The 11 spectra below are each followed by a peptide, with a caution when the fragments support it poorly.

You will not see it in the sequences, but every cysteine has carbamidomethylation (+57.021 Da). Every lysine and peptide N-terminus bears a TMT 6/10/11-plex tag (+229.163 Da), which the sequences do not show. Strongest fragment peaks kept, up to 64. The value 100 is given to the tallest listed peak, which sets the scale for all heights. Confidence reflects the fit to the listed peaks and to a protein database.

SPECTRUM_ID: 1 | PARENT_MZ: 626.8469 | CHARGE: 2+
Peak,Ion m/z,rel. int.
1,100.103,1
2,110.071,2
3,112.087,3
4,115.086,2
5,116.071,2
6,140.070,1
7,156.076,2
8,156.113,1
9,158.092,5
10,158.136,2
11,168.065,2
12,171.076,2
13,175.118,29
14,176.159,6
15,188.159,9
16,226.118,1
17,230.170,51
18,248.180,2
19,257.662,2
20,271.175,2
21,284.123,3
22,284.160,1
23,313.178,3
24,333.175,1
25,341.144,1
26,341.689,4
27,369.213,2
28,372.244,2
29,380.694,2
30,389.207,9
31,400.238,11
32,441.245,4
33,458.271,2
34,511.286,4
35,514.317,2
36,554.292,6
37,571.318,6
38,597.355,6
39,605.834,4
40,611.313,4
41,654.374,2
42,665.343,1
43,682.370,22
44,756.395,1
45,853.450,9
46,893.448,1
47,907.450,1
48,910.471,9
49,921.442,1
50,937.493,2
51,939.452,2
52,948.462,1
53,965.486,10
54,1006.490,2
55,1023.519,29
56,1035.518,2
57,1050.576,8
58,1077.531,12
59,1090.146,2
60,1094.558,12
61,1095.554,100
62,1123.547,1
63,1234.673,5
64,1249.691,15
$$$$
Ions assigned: none
Putative peptide: unidentified
Precursor neutral mass: 1251.679 Da

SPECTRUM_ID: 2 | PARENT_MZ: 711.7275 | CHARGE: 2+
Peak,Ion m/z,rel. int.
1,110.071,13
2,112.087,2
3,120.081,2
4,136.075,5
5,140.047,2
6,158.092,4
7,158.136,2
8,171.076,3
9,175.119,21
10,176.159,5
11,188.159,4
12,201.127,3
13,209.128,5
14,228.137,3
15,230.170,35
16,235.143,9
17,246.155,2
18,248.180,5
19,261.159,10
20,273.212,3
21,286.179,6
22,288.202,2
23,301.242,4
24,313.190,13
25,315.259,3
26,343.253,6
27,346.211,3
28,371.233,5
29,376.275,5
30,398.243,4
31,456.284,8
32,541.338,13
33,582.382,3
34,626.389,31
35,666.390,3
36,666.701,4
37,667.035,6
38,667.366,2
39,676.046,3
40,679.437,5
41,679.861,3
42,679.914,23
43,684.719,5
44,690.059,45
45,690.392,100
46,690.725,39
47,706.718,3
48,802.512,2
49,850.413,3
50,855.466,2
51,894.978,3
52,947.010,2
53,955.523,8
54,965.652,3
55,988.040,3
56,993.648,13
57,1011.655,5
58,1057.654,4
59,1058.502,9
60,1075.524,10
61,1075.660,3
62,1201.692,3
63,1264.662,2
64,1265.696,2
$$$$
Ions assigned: none
Putative peptide: no confident match
Precursor neutral mass: 1421.440 Da

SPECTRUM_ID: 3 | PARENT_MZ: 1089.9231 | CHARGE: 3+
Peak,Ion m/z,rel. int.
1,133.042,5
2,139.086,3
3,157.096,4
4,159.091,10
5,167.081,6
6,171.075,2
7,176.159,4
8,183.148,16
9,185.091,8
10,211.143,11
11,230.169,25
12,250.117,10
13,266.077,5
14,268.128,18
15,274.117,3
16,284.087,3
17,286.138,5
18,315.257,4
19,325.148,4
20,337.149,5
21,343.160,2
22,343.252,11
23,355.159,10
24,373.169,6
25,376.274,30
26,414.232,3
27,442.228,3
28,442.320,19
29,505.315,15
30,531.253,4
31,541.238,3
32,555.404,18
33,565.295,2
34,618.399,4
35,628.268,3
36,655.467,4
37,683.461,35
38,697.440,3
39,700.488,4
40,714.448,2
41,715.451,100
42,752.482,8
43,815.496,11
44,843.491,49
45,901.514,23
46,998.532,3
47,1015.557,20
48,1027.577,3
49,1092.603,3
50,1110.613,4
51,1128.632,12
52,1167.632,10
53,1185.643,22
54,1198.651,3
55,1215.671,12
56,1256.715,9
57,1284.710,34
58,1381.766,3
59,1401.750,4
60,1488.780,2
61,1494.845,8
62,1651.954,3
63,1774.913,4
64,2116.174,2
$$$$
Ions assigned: {"376.274": "y1", "505.315": "y2", "618.399": "y3", "715.451": "y4", "901.514": "y6", "1015.557": "y7", "1215.671": "y9", "1401.750": "y10", "1488.780": "y11", "343.252": "b1", "442.320": "b2", "555.404": "b3", "683.461": "b4", "843.491": "b5", "1027.577": "b7", "1128.632": "b8", "1185.643": "b9", "1284.710": "b10", "1381.766": "b11", "1494.845": "b12", "697.440": "y4-H2O", "414.232": "y5-NH3²⁺", "998.532": "y7-NH3", "1198.651": "y9-NH3", "1110.613": "b8-H2O", "1167.632": "b9-H2O", "315.257": "a1", "655.467": "a4", "815.496": "a5", "1256.715": "a10", "157.096": "internal GV", "167.081": "internal PS-H2O", "183.148": "internal PL-CO", "185.091": "internal PS", "211.143": "internal PL", "268.128": "internal PST-H2O", "274.117": "internal SW", "286.138": "internal PST", "343.160": "internal PSTG", "373.169": "internal PSTS", "442.228": "internal PSTGV", "133.042": "C(cam) immonium", "159.091": "W immonium", "230.169": "whole tag"}
Putative peptide: LVLQCPSTGVPLPSTSWSLNGEPLEK [confident]
Modifications: only the fixed ones | Calculated monoisotopic mass: 3266.7626 Da | Error: -4.6 ppm | Backbone bonds with an ion: 20 of 25 | Precursor neutral mass: 3266.747 Da

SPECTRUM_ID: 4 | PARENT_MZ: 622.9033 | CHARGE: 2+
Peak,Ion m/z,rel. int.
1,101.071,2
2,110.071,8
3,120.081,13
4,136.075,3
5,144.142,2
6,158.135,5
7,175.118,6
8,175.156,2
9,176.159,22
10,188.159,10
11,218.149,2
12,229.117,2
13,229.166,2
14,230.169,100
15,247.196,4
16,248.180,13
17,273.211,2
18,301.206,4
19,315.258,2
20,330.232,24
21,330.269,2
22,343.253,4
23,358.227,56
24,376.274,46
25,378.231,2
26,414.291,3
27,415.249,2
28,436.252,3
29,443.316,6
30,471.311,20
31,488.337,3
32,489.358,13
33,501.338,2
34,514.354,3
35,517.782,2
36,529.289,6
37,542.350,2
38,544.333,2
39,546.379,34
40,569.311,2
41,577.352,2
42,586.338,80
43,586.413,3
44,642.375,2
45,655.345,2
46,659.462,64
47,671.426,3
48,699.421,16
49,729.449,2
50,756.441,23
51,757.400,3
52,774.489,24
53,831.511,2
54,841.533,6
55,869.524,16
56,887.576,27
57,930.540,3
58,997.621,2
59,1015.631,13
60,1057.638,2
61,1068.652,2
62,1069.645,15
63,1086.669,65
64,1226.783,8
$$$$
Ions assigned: {"376.274": "y1", "489.358": "y2", "546.379": "y3", "659.462": "y4", "330.232": "y4²⁺", "774.489": "y5", "887.576": "y6", "358.227": "b1", "471.311": "b2", "586.338": "b3", "699.421": "b4", "756.441": "b5", "869.524": "b6", "569.311": "b3-NH3", "443.316": "a2", "671.426": "a4", "841.533": "a6", "229.117": "internal LD", "101.071": "Q immonium", "230.169": "whole tag"}
Putative peptide: QLDLGLK [fairly confident]
Modifications: only the fixed ones | Calculated monoisotopic mass: 1243.7906 Da | Error: +1.2 ppm | Backbone bonds with an ion: 6 of 6 | Precursor neutral mass: 1243.792 Da

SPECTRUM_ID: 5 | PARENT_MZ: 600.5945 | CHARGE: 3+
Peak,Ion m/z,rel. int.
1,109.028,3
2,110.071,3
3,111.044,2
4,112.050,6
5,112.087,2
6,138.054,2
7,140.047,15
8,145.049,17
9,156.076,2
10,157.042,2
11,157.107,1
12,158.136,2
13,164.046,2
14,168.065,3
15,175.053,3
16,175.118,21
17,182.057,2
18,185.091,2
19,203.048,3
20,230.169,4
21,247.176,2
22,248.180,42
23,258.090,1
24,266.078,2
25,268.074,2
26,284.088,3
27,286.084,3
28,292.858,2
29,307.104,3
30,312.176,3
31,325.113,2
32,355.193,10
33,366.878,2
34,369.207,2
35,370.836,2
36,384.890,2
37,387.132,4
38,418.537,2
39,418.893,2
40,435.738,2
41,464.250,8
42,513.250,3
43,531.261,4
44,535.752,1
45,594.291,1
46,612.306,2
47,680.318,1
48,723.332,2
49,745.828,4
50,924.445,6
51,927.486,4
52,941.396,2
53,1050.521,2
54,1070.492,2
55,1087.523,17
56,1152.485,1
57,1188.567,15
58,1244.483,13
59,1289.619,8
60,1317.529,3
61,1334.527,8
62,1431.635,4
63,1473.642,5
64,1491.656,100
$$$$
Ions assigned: none
Putative peptide: unassigned
Precursor neutral mass: 1798.762 Da

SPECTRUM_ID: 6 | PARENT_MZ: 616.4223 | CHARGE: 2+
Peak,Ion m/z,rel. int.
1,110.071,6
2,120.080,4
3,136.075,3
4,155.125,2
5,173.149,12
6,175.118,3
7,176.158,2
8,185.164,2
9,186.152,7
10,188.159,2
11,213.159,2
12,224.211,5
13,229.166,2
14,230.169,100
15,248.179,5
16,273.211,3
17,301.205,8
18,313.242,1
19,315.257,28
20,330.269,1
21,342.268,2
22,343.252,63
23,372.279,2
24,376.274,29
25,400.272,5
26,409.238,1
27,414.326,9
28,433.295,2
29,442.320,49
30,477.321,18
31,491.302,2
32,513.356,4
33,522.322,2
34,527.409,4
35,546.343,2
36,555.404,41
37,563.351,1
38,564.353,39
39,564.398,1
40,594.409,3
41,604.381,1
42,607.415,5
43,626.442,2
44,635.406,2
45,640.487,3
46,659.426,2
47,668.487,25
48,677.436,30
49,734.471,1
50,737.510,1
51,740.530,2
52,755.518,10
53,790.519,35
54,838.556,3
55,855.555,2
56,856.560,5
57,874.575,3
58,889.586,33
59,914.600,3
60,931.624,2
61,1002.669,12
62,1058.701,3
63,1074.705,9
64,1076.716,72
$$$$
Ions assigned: {"376.274": "y1", "477.321": "y2", "564.353": "y3", "677.436": "y4", "790.519": "y5", "889.586": "y6", "343.252": "b1", "442.320": "b2", "555.404": "b3", "668.487": "b4", "755.518": "b5", "856.560": "b6", "546.343": "y3-H2O", "659.426": "y4-H2O", "737.510": "b5-H2O", "838.556": "b6-H2O", "315.257": "a1", "414.326": "a2", "527.409": "a3", "640.487": "a4", "607.415": "p-H2O²⁺", "185.164": "internal VL-CO", "213.159": "internal VL", "230.169": "whole tag"}
Putative peptide: LVLLSTK [fairly confident]
Modifications: only the fixed ones | Calculated monoisotopic mass: 1230.8317 Da | Error: -1.3 ppm | Backbone bonds with an ion: 6 of 6 | Precursor neutral mass: 1230.830 Da

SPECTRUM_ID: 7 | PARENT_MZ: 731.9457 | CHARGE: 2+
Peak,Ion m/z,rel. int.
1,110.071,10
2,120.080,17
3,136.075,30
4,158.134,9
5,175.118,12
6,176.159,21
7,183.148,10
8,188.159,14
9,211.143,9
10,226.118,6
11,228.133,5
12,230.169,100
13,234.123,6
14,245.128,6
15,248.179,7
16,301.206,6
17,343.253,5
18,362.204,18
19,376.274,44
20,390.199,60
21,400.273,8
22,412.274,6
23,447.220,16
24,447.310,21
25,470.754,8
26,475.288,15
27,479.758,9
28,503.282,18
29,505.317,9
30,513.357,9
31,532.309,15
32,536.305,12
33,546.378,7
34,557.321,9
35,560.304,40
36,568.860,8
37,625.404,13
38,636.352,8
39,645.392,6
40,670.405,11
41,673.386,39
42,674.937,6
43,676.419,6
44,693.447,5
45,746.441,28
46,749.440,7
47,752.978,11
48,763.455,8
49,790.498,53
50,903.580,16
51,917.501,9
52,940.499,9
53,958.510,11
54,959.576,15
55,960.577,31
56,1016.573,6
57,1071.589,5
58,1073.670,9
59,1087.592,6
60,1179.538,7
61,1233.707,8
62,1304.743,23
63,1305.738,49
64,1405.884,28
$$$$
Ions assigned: {"376.274": "y1", "447.310": "y2", "546.378": "y3", "693.447": "y4", "790.498": "y5", "903.580": "y6", "390.199": "b1", "447.220": "b2", "560.304": "b3", "673.386": "b4", "917.501": "b6", "1016.573": "b7", "676.419": "y4-NH3", "362.204": "a1", "532.309": "a3", "645.392": "a4", "120.080": "F immonium", "230.169": "whole tag"}
Putative peptide: CGILPFVAK [confident]
Modifications: only the fixed ones | Calculated monoisotopic mass: 1461.8783 Da | Error: -1.0 ppm | Backbone bonds with an ion: 8 of 8 | Precursor neutral mass: 1461.877 Da

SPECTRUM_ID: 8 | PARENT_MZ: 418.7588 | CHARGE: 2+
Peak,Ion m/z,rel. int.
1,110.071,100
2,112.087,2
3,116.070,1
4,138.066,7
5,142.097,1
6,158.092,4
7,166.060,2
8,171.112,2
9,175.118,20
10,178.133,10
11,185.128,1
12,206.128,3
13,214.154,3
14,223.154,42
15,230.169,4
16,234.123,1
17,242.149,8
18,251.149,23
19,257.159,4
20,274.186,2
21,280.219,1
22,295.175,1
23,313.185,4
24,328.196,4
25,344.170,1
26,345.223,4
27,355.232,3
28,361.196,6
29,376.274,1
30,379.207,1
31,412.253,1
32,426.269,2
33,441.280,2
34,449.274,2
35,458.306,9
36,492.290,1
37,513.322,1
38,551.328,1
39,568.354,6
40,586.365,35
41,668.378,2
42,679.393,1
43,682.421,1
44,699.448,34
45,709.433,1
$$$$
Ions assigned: none
Putative peptide: no reliable match
Precursor neutral mass: 835.503 Da

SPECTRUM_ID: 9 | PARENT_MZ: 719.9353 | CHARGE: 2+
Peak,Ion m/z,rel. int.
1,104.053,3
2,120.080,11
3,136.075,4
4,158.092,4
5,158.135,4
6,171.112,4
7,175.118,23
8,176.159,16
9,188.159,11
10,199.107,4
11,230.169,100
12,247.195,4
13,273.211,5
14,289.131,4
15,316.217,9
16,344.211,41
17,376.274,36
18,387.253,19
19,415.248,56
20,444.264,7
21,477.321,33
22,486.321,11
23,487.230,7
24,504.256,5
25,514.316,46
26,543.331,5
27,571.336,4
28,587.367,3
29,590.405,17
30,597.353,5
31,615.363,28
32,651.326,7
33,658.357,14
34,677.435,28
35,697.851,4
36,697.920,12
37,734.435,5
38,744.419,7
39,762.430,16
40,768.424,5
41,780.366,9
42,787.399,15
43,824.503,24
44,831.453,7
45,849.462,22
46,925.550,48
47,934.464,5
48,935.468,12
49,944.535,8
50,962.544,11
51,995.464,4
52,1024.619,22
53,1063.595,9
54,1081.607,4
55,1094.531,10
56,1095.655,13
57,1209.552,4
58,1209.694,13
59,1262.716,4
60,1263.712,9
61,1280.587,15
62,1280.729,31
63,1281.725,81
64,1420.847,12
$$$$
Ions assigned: none
Putative peptide: no confident match
Precursor neutral mass: 1437.856 Da

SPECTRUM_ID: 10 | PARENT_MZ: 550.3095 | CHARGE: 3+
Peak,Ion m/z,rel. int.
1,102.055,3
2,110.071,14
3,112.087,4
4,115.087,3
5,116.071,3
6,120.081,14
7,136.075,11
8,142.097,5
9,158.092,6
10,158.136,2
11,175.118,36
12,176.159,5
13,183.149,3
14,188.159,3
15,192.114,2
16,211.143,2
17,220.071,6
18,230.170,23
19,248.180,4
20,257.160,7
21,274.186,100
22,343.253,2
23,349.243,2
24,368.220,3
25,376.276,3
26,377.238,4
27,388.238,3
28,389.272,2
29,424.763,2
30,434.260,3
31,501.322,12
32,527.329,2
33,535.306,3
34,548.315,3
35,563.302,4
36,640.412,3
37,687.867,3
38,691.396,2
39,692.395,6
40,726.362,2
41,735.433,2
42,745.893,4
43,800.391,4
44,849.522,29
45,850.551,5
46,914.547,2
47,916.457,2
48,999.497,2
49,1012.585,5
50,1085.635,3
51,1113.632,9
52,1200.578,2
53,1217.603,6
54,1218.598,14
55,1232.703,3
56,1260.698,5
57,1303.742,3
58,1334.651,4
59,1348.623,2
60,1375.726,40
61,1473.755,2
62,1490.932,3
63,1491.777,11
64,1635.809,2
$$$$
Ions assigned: {"175.118": "y1", "274.186": "y2", "800.391": "y6", "377.238": "b1", "849.522": "b3", "1012.585": "b4", "1113.632": "b5", "1260.698": "b6", "1375.726": "b7", "158.092": "y1-NH3", "257.160": "y2-NH3", "548.315": "b5-H2O²⁺", "349.243": "a1", "1085.635": "a5", "1232.703": "a6", "112.087": "R-NH3 immonium", "120.081": "F immonium", "136.075": "Y immonium", "230.170": "whole tag"}
Putative peptide: FKDYTFDVR [fairly confident]
Modifications: only the fixed ones | Calculated monoisotopic mass: 1647.9026 Da | Error: +2.4 ppm | Backbone bonds with an ion: 7 of 8 | Precursor neutral mass: 1647.907 Da

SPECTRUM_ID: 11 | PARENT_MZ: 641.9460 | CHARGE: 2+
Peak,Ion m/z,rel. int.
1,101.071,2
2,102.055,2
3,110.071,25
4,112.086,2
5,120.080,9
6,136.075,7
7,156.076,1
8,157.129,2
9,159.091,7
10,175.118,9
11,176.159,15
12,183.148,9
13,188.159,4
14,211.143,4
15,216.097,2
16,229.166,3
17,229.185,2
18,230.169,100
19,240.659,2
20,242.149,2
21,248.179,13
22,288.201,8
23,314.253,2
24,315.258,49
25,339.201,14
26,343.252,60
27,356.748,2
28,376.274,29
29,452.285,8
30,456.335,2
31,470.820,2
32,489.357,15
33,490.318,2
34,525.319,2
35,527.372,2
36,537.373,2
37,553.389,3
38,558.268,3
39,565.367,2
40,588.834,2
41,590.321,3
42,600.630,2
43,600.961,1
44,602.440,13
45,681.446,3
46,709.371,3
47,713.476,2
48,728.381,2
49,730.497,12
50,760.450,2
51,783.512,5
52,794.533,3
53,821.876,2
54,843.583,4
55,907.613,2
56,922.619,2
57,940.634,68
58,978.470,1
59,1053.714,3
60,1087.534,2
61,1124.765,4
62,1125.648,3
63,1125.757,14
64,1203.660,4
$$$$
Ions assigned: {"376.274": "y1", "489.357": "y2", "602.440": "y3", "730.497": "y4", "843.583": "y5", "940.634": "y6", "470.820": "y6²⁺", "343.252": "b1", "553.389": "b3", "681.446": "b4", "794.533": "b5", "907.613": "b6", "713.476": "y4-NH3", "315.258": "a1", "183.148": "internal PI-CO", "211.143": "internal PI", "242.149": "internal IQ", "339.201": "internal PIQ", "452.285": "internal PIQL", "565.367": "internal PIQLL", "101.071": "Q immonium", "230.169": "whole tag"}
Putative peptide: IPIQLLK [leaning]; alternatively IPIQILK [doubtful]
Mass alone cannot separate the I and L versions.
Precursor neutral mass: 1281.877 Da

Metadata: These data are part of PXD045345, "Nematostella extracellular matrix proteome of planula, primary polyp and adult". The sample analysed here came from Nematostella vectensis. The sample was digested using trypsin. MS instrument: Q Exactive.